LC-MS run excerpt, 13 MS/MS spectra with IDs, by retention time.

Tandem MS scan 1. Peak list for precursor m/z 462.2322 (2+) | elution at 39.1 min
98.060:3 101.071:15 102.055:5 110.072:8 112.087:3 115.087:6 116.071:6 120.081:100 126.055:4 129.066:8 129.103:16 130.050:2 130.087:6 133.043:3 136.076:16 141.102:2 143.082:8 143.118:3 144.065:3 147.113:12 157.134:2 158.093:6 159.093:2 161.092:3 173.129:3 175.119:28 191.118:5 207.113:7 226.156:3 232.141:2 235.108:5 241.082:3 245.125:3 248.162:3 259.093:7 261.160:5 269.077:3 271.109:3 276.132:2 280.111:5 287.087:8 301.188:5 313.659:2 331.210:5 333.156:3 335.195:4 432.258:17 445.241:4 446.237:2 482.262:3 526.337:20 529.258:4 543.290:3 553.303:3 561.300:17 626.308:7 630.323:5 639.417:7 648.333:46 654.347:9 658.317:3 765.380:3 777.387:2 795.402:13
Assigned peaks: 175.119 -> y1 +R | 331.210 -> y3 +GV | 432.258 -> y4 +T | 561.300 -> y5 +E | 648.333 -> y6 +S | 795.402 -> y7 +F | 129.066 -> b2 +GA | 276.132 -> b3 +F | 158.093 -> y1-17 | 543.290 -> y5-18 | 630.323 -> y6-18 | 777.387 -> y7-18 | 101.071 -> a2 | 207.113 -> int(FS-28) | 235.108 -> int(FS) | 102.055 -> immonium E | 112.087 -> immonium R-17 | 120.081 -> immonium F
Call: GAFSETGVR (confidence 0.99)
Modifications: none; Error: -1.1 ppm; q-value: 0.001

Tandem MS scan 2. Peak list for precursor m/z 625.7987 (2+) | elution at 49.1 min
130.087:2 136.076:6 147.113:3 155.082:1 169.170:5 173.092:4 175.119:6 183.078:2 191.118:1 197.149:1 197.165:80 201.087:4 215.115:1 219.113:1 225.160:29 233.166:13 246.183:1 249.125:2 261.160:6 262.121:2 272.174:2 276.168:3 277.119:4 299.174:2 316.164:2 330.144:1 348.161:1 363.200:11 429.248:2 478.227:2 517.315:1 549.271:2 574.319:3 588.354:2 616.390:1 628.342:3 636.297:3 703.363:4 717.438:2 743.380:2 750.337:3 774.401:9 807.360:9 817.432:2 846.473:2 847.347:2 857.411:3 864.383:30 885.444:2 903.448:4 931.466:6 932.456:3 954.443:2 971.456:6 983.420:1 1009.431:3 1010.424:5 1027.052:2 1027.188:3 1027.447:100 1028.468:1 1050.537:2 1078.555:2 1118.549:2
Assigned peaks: 147.113 -> y1 +K | 246.183 -> y2 +V | 574.319 -> y5 +AQE | 703.363 -> y6 +E | 774.401 -> y7 +A | 903.448 -> y8 +E | 201.087 -> b2 +EA | 348.161 -> b3 +F | 130.087 -> y1-17 | 885.444 -> y8-18 | 183.078 -> b2-18 | 330.144 -> b3-18 | 173.092 -> a2
Call: EAFEAEAQEVK (confidence 0.90)
Modifications: none; Error: +0.2 ppm; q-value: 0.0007

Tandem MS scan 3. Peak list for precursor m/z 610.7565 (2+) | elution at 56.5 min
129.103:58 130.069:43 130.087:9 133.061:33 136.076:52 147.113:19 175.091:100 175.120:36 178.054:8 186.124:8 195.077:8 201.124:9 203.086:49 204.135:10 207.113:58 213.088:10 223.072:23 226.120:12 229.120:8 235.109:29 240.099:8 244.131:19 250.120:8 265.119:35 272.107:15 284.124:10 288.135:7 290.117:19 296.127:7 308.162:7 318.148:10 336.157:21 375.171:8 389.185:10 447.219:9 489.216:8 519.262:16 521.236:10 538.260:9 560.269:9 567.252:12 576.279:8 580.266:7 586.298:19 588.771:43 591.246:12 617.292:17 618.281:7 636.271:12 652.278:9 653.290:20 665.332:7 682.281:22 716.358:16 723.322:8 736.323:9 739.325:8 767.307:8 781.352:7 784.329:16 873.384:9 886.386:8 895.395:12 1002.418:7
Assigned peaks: 133.061 -> y1 +N | 296.127 -> y2 +Y | 538.260 -> y4 +KN | 653.290 -> y5 +D | 784.329 -> y6 +M | 203.086 -> b2 +MA | 290.117 -> b3 +S | 521.236 -> y4-17 | 636.271 -> y5-17 | 318.148 -> y5-18^2 | 767.307 -> y6-17 | 272.107 -> b3-18 | 175.091 -> a2 | 375.171 -> int(MDK) | 489.216 -> int(MDKN) | 136.076 -> immonium Y
Call: MASFMDKNYN (confidence 0.99)
Modifications: none; Error: -1.4 ppm; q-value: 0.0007

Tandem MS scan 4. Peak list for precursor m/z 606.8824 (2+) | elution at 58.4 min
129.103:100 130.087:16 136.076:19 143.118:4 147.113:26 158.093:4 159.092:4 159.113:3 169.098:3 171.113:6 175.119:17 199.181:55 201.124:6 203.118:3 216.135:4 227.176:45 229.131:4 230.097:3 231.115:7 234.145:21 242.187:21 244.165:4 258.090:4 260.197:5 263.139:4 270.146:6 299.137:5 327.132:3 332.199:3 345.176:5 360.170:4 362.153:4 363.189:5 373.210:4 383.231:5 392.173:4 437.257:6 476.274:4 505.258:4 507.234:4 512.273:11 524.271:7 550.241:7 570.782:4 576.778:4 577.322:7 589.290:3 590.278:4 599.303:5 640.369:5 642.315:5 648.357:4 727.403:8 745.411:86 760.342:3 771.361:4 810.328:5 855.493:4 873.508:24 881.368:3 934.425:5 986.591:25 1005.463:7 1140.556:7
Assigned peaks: 147.113 -> y1 +K | 234.145 -> y2 +S | 363.189 -> y3 +E | 476.274 -> y4 +L | 577.322 -> y5 +T | 648.357 -> y6 +A | 745.411 -> y7 +P | 373.210 -> y7^2 | 873.508 -> y8 +K | 437.257 -> y8^2 | 986.591 -> y9 +I | 227.176 -> b2 +LI | 129.103 -> y1-18 | 130.087 -> y1-17 | 216.135 -> y2-18 | 345.176 -> y3-18 | 727.403 -> y7-18 | 855.493 -> y8-18 | 199.181 -> a2 | 169.098 -> int(PA) | 242.187 -> int(IK) | 270.146 -> int(PAT) | 383.231 -> int(PATL) | 512.273 -> int(PATLE) | 599.303 -> int(PATLES)
Call: LIIKPATLESK (confidence 0.99)
Modifications: none; Error: +1.1 ppm; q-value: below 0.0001

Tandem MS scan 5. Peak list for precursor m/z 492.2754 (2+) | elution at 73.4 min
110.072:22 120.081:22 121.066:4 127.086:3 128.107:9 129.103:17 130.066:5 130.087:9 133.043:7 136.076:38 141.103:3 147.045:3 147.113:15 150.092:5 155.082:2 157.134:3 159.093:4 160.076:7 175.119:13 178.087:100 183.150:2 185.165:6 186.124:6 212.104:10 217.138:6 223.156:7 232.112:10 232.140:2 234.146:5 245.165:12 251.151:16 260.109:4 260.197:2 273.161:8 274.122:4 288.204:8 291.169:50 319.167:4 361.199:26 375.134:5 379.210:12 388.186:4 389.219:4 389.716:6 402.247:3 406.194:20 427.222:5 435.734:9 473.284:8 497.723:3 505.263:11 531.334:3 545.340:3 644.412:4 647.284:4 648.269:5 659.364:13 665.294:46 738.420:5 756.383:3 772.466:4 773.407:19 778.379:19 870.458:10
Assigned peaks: 175.119 -> y1 +R | 288.204 -> y2 +I | 402.247 -> y3 +N | 473.284 -> y4 +A | 659.364 -> y5 +W | 773.407 -> y6 +N | 870.458 -> y7 +P | 435.734 -> y7^2 | 756.383 -> y6-17 | 427.222 -> y7-17^2 | 183.150 -> a2 | 159.093 -> immonium W
Call: IPNWANIR (confidence 0.90)
Modifications: none; Error: +1.4 ppm; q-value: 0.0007

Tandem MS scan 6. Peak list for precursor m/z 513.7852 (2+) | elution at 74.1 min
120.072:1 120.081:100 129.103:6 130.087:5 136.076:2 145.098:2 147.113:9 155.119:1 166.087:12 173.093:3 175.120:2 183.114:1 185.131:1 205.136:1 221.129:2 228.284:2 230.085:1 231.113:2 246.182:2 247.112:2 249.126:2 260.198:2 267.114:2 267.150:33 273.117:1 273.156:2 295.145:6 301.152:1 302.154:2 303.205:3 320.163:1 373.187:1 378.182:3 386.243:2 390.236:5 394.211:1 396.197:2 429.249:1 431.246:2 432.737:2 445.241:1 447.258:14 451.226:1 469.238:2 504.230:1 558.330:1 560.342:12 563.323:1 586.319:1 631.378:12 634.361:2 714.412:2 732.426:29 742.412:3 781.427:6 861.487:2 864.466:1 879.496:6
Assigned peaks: 147.113 -> y1 +K | 246.182 -> y2 +V | 303.205 -> y3 +G | 390.236 -> y4 +S | 447.258 -> y5 +G | 560.342 -> y6 +L | 631.378 -> y7 +A | 732.426 -> y8 +T | 879.496 -> y9 +F | 295.145 -> b2 +FF | 396.197 -> b3 +T | 129.103 -> y1-18 | 130.087 -> y1-17 | 429.249 -> y5-18 | 714.412 -> y8-18 | 861.487 -> y9-18 | 431.246 -> y9-18^2 | 378.182 -> b3-18 | 267.150 -> a2 | 145.098 -> int(TA-28) | 173.093 -> int(TA) | 221.129 -> int(FT-28) | 231.113 -> int(FT-18) | 249.126 -> int(FT) | 301.152 -> int(GSGV) | 320.163 -> int(FTA) | 120.081 -> immonium F
Call: FFTALGSGVK (confidence 0.99)
Modifications: none; Error: +1.2 ppm; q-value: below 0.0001

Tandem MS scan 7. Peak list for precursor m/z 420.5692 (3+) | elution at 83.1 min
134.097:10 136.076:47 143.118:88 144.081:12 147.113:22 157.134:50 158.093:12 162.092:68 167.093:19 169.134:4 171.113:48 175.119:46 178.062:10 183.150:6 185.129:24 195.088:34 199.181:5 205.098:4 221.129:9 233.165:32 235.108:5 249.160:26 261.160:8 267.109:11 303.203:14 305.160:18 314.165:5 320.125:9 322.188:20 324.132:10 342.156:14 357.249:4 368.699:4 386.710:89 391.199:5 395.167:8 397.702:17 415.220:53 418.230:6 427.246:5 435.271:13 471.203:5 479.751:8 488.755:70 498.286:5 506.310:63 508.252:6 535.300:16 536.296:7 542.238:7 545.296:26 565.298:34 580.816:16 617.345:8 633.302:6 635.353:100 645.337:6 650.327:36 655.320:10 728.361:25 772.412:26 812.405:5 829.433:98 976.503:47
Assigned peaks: 175.119 -> y1 +R | 322.188 -> y2 +F | 435.271 -> y3 +I | 506.310 -> y4 +A | 635.353 -> y5 +E | 772.412 -> y6 +H | 386.710 -> y6^2 | 829.433 -> y7 +G | 415.220 -> y7^2 | 976.503 -> y8 +F | 488.755 -> y8^2 | 545.296 -> y9^2 +L | 580.816 -> y10^2 +A | 171.113 -> b2 +VA | 158.093 -> y1-17 | 305.160 -> y2-17 | 617.345 -> y5-18 | 812.405 -> y7-17 | 479.751 -> y8-18^2 | 536.296 -> y9-18^2 | 143.118 -> a2 | 157.134 -> int(AL-28) | 167.093 -> int(GH-28) | 185.129 -> int(AL) | 195.088 -> int(GH) | 205.098 -> int(FG) | 233.165 -> int(LF-28) | 261.160 -> int(LF) | 267.109 -> int(HE) | 324.132 -> int(GHE) | 342.156 -> int(FGH) | 395.167 -> int(GHEA) | 471.203 -> int(FGHE)
Call: VALFGHEAIFR (confidence 0.99)
Modifications: none; Error: +2.8 ppm; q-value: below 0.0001

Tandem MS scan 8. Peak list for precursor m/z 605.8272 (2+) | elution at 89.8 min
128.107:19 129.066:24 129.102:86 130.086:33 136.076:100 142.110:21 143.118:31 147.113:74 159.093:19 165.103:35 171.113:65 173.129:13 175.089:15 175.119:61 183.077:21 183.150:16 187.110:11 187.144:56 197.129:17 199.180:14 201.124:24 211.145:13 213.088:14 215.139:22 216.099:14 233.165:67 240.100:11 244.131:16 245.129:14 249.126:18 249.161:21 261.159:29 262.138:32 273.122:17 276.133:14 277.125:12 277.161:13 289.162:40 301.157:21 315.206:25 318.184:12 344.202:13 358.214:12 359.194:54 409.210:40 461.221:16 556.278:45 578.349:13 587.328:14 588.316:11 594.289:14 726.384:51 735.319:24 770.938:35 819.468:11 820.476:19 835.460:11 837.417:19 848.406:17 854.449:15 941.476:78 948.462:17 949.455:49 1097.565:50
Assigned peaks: 147.113 -> y1 +K | 262.138 -> y2 +D | 409.210 -> y3 +F | 556.278 -> y4 +F | 726.384 -> y6 +GL | 854.449 -> y7 +Q | 941.476 -> y8 +S | 1097.565 -> y10 +GV | 171.113 -> b2 +IG | 129.102 -> y1-18 | 130.086 -> y1-17 | 244.131 -> y2-18 | 837.417 -> y7-17 | 143.118 -> a2 | 273.122 -> int(SQG) | 318.184 -> int(GLF)
Call: IGVSQGLFFDK (confidence 0.99)
Modifications: none; Error: +0.4 ppm; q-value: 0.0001

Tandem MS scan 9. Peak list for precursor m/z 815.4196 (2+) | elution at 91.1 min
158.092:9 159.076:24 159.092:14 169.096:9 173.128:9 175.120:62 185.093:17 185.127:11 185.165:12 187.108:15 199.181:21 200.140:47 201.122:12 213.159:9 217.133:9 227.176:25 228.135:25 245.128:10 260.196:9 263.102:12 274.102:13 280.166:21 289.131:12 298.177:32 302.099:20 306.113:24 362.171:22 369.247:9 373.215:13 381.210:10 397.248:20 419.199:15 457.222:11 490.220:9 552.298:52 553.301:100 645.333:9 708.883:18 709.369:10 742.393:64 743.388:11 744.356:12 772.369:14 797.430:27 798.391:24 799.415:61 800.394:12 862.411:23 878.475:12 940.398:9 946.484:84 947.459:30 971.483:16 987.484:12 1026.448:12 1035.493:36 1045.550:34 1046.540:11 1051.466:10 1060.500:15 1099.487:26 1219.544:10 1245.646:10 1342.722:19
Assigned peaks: 260.196 -> y2 +LK | 645.333 -> y5 +PC(+57.02)Q | 742.393 -> y6 +P | 799.415 -> y7 +G | 946.484 -> y8 +F | 1045.550 -> y9 +V | 1245.646 -> y11 +SL | 1342.722 -> y12 +P | 159.076 -> b2 +SA | 280.166 -> int(PSL-18) | 298.177 -> int(PSL)
Call: SAEPSLVFGPPC(+57.02)QLK (confidence 0.99)
Modifications: carbamidomethylation on C12; Error: +0.9 ppm; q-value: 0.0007

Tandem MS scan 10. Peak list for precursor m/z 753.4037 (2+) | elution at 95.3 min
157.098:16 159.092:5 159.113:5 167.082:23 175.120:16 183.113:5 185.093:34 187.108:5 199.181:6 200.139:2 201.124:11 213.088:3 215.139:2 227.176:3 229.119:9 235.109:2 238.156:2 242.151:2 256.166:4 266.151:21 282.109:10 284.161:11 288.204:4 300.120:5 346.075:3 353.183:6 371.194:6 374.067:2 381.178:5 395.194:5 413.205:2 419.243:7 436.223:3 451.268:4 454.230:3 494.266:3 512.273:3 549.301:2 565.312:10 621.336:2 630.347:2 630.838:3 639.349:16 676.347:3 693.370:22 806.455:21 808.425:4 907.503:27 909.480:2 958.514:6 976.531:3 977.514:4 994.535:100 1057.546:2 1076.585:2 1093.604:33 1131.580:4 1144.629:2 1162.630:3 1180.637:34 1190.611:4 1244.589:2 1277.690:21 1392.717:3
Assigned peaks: 175.120 -> y1 +R | 288.204 -> y2 +L | 451.268 -> y3 +Y | 565.312 -> y4 +N | 693.370 -> y5 +Q | 806.455 -> y6 +L | 907.503 -> y7 +T | 994.535 -> y8 +S | 1093.604 -> y9 +V | 1180.637 -> y10 +S | 1277.690 -> y11 +P | 639.349 -> y11^2 | 1392.717 -> y12 +D | 229.119 -> b2 +ID | 413.205 -> b4 +PS | 512.273 -> b5 +V | 676.347 -> y5-17 | 976.531 -> y8-18 | 977.514 -> y8-17 | 1076.585 -> y9-17 | 1162.630 -> y10-18 | 630.347 -> y11-18^2 | 630.838 -> y11-17^2 | 395.194 -> b4-18 | 494.266 -> b5-18 | 201.124 -> a2 | 157.098 -> int(PS-28) | 159.113 -> int(SV-28) | 167.082 -> int(PS-18) | 185.093 -> int(PS) | 187.108 -> int(SV) | 213.088 -> int(DP) | 215.139 -> int(TL) | 242.151 -> int(LQ) | 266.151 -> int(PSV-18) | 282.109 -> int(DPS-18) | 284.161 -> int(PSV) | 300.120 -> int(DPS) | 371.194 -> int(PSVS)
Call: IDPSVSTLQNYLR (confidence 0.99)
Modifications: none; Error: +2.8 ppm; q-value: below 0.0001

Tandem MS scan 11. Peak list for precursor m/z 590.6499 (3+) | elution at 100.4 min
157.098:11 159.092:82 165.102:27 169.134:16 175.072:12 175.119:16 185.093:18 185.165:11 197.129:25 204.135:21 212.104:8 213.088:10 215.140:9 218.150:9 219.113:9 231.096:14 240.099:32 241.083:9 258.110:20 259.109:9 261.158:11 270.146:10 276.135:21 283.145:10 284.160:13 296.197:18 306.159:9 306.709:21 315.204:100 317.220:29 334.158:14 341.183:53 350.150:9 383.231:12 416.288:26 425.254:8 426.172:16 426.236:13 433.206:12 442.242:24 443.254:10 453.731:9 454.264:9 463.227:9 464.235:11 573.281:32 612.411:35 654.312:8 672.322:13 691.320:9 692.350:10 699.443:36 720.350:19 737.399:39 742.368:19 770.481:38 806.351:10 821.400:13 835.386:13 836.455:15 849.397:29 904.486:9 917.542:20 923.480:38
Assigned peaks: 204.135 -> y2 +GK | 317.220 -> y3 +L | 416.288 -> y4 +V | 612.411 -> y6 +PV | 306.709 -> y6^2 | 699.443 -> y7 +S | 770.481 -> y8 +A | 917.542 -> y9 +F | 175.072 -> b2 +SS | 270.146 -> b3-18 | 672.322 -> b7-18 | 835.386 -> b8-18 | 284.160 -> int(SPV) | 296.197 -> int(PVV) | 383.231 -> int(SPVV)
Call: SSLTEATYFASPVVLGK (confidence 0.99)
Modifications: none; Error: +1.8 ppm; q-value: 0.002

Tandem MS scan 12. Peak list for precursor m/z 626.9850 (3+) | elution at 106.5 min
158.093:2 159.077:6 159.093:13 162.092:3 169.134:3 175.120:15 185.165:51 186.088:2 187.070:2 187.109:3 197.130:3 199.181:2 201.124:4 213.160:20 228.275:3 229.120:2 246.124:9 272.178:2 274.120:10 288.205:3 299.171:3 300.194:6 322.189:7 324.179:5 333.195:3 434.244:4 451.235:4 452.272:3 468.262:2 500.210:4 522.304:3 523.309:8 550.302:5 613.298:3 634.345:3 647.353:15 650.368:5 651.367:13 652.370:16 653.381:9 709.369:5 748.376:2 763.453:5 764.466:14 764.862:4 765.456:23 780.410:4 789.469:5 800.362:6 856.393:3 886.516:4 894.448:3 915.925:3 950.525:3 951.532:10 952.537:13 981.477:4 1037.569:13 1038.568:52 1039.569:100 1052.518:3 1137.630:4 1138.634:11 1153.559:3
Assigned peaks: 333.195 -> y2 +WK | 434.244 -> y3 +T | 709.369 -> y5 +FQ | 780.410 -> y6 +A | 894.448 -> y7 +N | 981.477 -> y8 +S | 1052.518 -> y9 +A | 1153.559 -> y10 +T | 187.070 -> b2 +DA | 500.210 -> b5 +QNA | 613.298 -> b6 +L | 159.077 -> a2 | 159.093 -> immonium W
Call: DAQNALLTASNAFQTWK (confidence 0.90)
Modifications: none; Error: +3.2 ppm; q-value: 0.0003

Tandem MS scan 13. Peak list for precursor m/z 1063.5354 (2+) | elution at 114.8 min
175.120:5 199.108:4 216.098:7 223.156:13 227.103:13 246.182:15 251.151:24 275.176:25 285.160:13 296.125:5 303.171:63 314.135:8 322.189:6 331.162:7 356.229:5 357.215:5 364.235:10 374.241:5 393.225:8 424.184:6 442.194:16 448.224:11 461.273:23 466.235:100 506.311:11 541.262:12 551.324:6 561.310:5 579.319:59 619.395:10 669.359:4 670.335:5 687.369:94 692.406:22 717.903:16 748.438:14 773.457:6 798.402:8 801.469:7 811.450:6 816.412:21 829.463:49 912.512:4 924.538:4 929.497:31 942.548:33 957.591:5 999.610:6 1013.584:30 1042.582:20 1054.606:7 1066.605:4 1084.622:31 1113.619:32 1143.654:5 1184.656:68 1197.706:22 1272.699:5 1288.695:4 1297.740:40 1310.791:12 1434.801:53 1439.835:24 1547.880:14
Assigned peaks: 175.120 -> y1 +R | 773.457 -> y7 | 1143.654 -> y10 +WAI | 1272.699 -> y11 +E
Call: FDIEWYEWAIGLIESVR (confidence 0.90)
Modifications: none; Error: +2.0 ppm; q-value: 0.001

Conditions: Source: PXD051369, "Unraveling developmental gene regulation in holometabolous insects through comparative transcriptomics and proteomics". The biological source of the sample is Bombyx mori. Recorded for this sample: material: whole animal; time: pupa, day 3 post-pupation; stage: pupa. The proteins were cleaved with trypsin. Acquisition details: instrument Orbitrap Exploris 480, fragmentation HCD.